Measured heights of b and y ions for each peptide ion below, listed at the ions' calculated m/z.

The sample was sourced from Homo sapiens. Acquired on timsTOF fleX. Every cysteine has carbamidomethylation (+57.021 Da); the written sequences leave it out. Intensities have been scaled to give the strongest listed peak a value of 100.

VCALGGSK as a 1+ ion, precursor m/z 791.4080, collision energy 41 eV
260.106 75 b2
331.143 45 b3
348.188 55 y4
444.228 48 b4
461.272 100 y5
501.249 73 b5
532.309 94 y6
558.270 43 b6
645.302 47 b7
692.340 40 y7

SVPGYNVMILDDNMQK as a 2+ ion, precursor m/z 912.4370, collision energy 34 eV
284.160 51 b3
504.245 82 b5
618.288 19 b6
635.282 29 y5
717.357 49 b7
750.309 55 y6
848.397 43 b8
863.393 60 y7
961.481 58 b9
976.477 100 y8
1107.517 37 y9
1206.586 29 y10
1320.629 50 y11

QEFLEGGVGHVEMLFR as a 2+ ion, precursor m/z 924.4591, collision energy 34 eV
647.304 53 b5
761.346 61 b7
917.436 100 b9
1087.572 77 y9
1201.615 74 y11

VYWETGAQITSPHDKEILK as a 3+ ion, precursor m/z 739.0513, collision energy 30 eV
263.139 57 b2
490.282 71 y8²⁺
578.261 52 b4
630.419 26 y5
640.864 65 y11²⁺
679.309 50 b5
740.412 55 y13²⁺
768.923 51 y14²⁺
819.446 48 y15²⁺
883.968 69 y16²⁺
977.007 100 y17²⁺
978.479 47 b17²⁺
1058.539 62 y18²⁺
1149.557 34 b10

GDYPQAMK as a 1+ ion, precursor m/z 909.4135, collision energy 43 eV
433.172 46 b4
574.302 40 y5
632.267 34 b6
737.365 59 y6
763.308 100 b7

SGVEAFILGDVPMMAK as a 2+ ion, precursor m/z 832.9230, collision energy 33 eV
444.209 82 b5
577.284 87 y5
591.277 57 b6
704.361 56 b7
791.379 81 y7
817.445 90 b8
848.400 78 y8
874.467 100 b9
961.485 49 y9
989.494 33 b10
1074.569 29 y10
1518.733 37 b15

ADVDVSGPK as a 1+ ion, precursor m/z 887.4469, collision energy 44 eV
388.219 73 y4
487.287 100 y5
587.267 10 b6
644.289 57 b7
701.383 49 y7